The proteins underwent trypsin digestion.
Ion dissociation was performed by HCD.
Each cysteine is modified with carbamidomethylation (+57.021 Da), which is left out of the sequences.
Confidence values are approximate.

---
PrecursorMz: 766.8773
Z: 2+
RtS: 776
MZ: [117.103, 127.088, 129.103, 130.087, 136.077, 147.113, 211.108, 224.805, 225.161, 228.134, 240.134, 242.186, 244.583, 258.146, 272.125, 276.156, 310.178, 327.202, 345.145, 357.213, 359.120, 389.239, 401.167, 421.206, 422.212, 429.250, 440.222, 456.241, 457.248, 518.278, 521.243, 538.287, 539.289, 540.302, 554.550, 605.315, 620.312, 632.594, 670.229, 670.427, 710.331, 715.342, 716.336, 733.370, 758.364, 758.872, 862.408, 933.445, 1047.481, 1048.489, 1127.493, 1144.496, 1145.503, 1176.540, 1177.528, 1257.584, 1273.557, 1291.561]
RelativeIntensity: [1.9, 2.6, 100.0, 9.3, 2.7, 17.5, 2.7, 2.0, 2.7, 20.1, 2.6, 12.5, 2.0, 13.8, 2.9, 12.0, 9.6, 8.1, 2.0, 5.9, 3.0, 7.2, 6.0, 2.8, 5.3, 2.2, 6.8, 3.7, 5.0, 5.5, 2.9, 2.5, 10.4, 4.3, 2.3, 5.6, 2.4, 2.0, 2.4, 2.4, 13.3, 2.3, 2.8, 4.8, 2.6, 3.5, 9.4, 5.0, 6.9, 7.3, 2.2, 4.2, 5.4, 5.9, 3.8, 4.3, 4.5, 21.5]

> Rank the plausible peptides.
LKDENAEQSEIEK, 0.99

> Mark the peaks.
129.103 y1-H2O, 130.087 y1-NH3, 147.113 y1, 225.161 b2-NH3, 242.186 b2, 258.146 y2-H2O, 276.156 y2, 357.213 b3, 359.120 int. DEN, 389.239 y3, 518.278 y4, 605.315 y5, 710.331 y12(2+), 716.336 y6-NH3, 733.370 y6, 758.364 precursor-NH3(2+), 758.872 precursor-NH3(2+) isotope, 862.408 y7, 933.445 y8, 1047.481 y9, 1048.489 y9 isotope, 1127.493 b10-NH3, 1144.496 b10, 1145.503 b10 isotope, 1176.540 y10, 1257.584 b11, 1273.557 y11-H2O, 1291.561 y11

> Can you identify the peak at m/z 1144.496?
m/z 1144.496 represents b10, namely the first 10 residues (LKDENAEQSE), charge 1+.